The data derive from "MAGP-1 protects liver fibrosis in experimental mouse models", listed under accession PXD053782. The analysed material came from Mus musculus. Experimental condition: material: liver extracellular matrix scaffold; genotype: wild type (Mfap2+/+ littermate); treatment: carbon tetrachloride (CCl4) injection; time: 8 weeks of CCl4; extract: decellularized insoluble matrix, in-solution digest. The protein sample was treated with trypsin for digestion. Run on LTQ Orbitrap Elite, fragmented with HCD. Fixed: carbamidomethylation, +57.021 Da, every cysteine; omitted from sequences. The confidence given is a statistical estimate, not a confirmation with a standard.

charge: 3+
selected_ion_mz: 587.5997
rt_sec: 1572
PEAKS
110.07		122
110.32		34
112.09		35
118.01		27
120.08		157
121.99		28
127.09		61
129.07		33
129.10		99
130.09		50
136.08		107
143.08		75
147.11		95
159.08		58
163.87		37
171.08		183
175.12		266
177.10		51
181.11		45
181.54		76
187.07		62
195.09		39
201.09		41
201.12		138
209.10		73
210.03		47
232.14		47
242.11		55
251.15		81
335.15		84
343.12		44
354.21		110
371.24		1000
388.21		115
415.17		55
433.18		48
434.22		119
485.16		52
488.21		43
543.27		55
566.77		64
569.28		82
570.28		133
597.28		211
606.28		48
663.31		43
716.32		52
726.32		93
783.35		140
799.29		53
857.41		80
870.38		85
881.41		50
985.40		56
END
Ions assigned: 175.12 [y1] | 335.15 [y2] | 434.22 [y3] | 597.28 [y4] | 726.32 [y5] | 783.35 [y6] | 870.38 [y7] | 985.40 [y8] | 251.15 [b2] | 388.21 [b3] | 606.28 [b5] | 110.07 [immonium H] | 112.09 [immonium R-NH3] | 136.08 [immonium Y]
Likeliest peptide: LHHMSVADSGEYVCR
Estimated confidence: 0.99
Formula: C73H113N23O24S2
Theoretical neutral mass: 1759.7770 Da
Mass error: +0.1 ppm
Intensity explained: 30%
Bonds covered: 11 of 14
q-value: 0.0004
Protein: Basement membrane-specific heparan sulfate proteoglycan core protein (Hspg2, Q05793)
Residues the ladder does not order: L1-H2, M4-S5, V6-A7